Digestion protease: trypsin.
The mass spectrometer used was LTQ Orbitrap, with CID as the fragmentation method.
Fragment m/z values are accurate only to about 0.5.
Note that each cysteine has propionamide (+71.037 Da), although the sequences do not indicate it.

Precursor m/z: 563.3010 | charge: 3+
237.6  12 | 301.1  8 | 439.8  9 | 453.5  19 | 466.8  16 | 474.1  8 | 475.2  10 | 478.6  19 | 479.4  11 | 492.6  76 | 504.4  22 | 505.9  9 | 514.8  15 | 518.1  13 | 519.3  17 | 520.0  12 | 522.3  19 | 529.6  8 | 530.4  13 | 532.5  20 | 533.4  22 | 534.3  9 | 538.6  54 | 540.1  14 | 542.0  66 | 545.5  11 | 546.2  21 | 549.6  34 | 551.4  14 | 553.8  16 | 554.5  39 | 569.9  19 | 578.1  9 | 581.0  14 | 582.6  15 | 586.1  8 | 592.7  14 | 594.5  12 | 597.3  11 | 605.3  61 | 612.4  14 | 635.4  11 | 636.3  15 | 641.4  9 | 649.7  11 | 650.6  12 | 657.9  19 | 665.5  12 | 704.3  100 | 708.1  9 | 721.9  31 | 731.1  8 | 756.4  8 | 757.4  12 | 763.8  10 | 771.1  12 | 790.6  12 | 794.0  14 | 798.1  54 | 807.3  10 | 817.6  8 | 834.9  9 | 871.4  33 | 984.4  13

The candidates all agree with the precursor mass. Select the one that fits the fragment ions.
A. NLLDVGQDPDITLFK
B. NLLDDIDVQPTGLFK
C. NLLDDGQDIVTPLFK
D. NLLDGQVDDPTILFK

C; NLLDDGQDIVTPLFK. The number of matched b and y ions is 4 for A, 2 for B, 10 for C and 4 for D.

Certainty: 99%
Fragment ions: 504.4 = y4+, 605.3 = y5+, 704.3 = y6+, 817.6 = y7+, 466.8 = y8++, 731.1 = y13++, 756.4 = b7+, 871.4 = b8+, 984.4 = b9+, 492.6 = b9++, 542.0 = b10++, 592.7 = b11++, 641.4 = b12++